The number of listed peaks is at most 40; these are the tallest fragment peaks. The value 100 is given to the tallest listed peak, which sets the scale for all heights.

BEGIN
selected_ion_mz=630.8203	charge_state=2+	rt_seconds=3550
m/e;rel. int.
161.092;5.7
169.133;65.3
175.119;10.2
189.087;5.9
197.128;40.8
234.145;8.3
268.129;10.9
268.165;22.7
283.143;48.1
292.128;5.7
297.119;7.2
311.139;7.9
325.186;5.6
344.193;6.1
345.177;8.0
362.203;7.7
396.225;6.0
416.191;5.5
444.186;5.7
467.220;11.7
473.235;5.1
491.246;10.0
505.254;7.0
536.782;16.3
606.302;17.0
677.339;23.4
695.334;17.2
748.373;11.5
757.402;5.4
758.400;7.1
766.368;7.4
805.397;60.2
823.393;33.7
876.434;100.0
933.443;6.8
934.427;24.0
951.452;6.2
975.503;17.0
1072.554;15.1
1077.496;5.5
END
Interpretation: STPVAGAATAMAGR [99%]
PTMs: none
Monoisotopic mass: 1259.6292 Da
Error: -2.5 ppm
Explained intensity: 64%
Backbone bonds with an ion: 9 of 13
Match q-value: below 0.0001
Protein match: Carbon monoxide dehydrogenase large chain (coxL-2, Q5LQT9)
Species: Ruegeria pomeroyi
Fragment ions:
161.092,a2
169.133,internal PV-CO
175.119,y1
189.087,b2
197.128,internal PV
268.129,b3-H2O
268.165,internal PVA
325.186,internal PVAG
396.225,internal PVAGA
505.254,y5
536.782,y12++
606.302,y6
677.339,y7
748.373,y8
805.397,y9
876.434,y10
975.503,y11
1072.554,y12
Probable second peptide in the scan: FYQGAGFEQSK, charge 2, m/z 631.29; its peaks: y2 234.145, b2 311.139, y3 362.203, y4 491.246, y6 695.334, y7 766.368, y8 823.393, y9 951.452

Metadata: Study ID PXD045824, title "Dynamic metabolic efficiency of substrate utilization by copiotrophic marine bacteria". The study's record names Alteromonas macleodii and Ruegeria pomeroyi DSS-3. Experimental condition: strain: DSS-3; material: cells; medium: acetate. The digesting enzyme was trypsin. Tandem mass spectra were obtained on Orbitrap Fusion.